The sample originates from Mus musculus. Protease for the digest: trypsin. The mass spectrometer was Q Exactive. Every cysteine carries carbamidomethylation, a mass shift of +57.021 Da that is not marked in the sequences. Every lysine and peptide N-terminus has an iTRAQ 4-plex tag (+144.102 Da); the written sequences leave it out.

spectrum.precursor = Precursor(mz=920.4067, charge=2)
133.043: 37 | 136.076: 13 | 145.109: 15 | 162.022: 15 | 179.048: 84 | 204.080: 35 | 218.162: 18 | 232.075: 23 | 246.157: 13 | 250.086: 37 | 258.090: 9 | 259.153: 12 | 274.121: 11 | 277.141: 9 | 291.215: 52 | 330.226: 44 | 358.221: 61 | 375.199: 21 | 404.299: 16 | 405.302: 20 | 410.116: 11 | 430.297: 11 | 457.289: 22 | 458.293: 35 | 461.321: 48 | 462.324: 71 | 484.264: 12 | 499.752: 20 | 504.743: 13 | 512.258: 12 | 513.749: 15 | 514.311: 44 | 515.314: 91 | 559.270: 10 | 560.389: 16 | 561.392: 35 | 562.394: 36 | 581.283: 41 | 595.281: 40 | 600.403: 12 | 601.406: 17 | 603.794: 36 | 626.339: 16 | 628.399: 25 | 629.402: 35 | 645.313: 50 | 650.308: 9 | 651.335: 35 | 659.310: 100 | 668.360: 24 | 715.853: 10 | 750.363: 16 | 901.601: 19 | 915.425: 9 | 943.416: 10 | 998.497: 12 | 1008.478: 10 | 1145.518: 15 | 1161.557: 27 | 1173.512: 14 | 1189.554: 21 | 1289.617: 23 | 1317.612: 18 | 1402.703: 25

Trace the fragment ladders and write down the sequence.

The precursor's neutral mass is 1838.799 Da, given m/z 920.4067 and charge 2+.

From the C-terminus, the y series, with water plus one proton (19.018) as its origin:
y1 179.048: +160.030 = C(+57.02)
y2 250.086: +71.038 = A
y3 410.116: +160.030 = C(+57.02)
How far from the last y ion to MH+? 1429.69 = a stretch of undetermined residues

Here is the b series, read from the N-terminus and starting from a proton (1.007):
b1 246.157: +245.150 = T with the terminal +144.10
b2 375.199: +129.042 = E
b3 512.258: +137.059 = H
b4 668.360: +156.102 = R
b(n) 1189.554: +521.194 = a stretch of undetermined residues
b(n) 1317.612: +128.058 = Q

b 1317.612 plus y 410.116 differs from the neutral mass plus two protons by 113.09 = L/I

So far the sequence reads TEHR<521.194>QLCAC, with masses in place of the unread parts. I and L are not distinguished.

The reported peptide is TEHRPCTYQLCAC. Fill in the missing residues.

521.194: PC(+57.02)TY, 521.194 by calculation
Its calculated mass is 1838.798 Da, and the precursor gives 1838.799.

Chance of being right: 0.99
Matched peaks: immonium C(cam) = 133.04 | immonium Y = 136.08 | cleaved tag = 145.11 | y1 = 179.05 | a1 = 218.16 | y2-H2O = 232.08 | b1 = 246.16 | y2 = 250.09 | b2 = 375.20 | y3 = 410.12 | a3 = 484.26 | b7-H2O++ = 504.74 | b3 = 512.26 | b7++ = 513.75 | b8++ = 595.28 | b9-H2O++ = 650.31 | b4-NH3 = 651.34 | b9++ = 659.31 | b4 = 668.36 | b10++ = 715.85 | b7-H2O = 1008.48 | a8 = 1161.56 | b8 = 1189.55 | a9 = 1289.62 | b9 = 1317.61